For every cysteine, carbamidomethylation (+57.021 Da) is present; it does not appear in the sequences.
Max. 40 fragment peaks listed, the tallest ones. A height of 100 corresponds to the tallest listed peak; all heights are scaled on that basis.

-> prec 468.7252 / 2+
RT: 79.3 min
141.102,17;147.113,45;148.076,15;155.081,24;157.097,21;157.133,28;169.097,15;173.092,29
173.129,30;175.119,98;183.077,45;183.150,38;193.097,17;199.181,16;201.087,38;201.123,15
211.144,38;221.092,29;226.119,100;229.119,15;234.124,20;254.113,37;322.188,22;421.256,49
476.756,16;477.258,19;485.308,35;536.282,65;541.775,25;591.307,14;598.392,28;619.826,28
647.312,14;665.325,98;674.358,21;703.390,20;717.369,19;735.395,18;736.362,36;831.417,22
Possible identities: {"[+42.0106]-GTAEDVFR": "99%"}
Elemental formula: C40H61N11O15 | Monoisotopic mass: 935.4349 Da | Precursor mass error: +1.1 ppm | Matched intensity: 42% | Bonds covered: 6 of 7 | Taxon: Rattus norvegicus | Measured neutral mass: 935.436 Da | Stretches of unproven order: G1-T2
Peak annotations:
m/z 175.119: y1
m/z 665.325: y5
m/z 536.282: y4
m/z 421.256: y3
m/z 183.077: b2-H2O
m/z 201.087: b2
m/z 254.113: b3-H2O
m/z 736.362: y6
m/z 173.092: a2
m/z 322.188: y2
m/z 647.312: y5-H2O

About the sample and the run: The sample was sourced from Rattus norvegicus. The sample: strain: Sprague-Dawley; material: liver; treatment: none (standard diet alone); dose: 0 mg/kg body weight; medium: standard diet; time: 12 weeks. The peptides result from digestion with trypsin. The measurements used Q Exactive as the mass spectrometer and HCD for fragmentation.